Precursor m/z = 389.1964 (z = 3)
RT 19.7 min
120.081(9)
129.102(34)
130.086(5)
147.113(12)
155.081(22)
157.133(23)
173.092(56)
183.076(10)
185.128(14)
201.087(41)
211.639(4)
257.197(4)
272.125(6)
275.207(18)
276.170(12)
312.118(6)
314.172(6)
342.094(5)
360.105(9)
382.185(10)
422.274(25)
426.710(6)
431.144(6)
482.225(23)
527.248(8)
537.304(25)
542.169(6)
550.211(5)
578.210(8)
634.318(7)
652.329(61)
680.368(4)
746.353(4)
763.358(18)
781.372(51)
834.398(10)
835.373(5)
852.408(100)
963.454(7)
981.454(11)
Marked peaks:
ion	m/z
y(1) +K	147.11
y(2) +K	275.21
y(3) +F	422.27
y(3)++	211.64
y(4) +D	537.30
y(5) +D	652.33
y(6) +E	781.37
y(7) +A	852.41
y(7)++	426.71
y(8) +E	981.45
b(2) +LA	185.13
b(3) +E	314.17
y(1)-H2O	129.10
y(1)-NH3	130.09
y(2)-H2O	257.20
y(5)-H2O	634.32
y(6)-H2O	763.36
y(6)-H2O++	382.19
y(7)-H2O	834.40
y(7)-NH3	835.37
y(8)-H2O++	482.23
a(2)	157.13
internal AE-CO	173.09
internal AE-H2O	183.08
internal AE	201.09
internal AEA	272.13
internal FK	276.17
internal EDD-H2O	342.09
internal EDD	360.11
immonium F	120.08
Call: LAEAEDDFKK
Confidence: 99%
Also possible: none
Mods: none
Elemental formula: C51H80N12O19
Calculated mass: 1164.5663 Da
Matched intensity: 89%
Bonds covered: 8 of 9
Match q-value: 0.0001

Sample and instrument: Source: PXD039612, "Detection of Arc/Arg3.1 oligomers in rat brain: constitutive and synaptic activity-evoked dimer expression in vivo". This one is from Rattus norvegicus. The proteins had been digested by trypsin. Acquisition details: instrument Orbitrap Exploris 480, fragmentation HCD.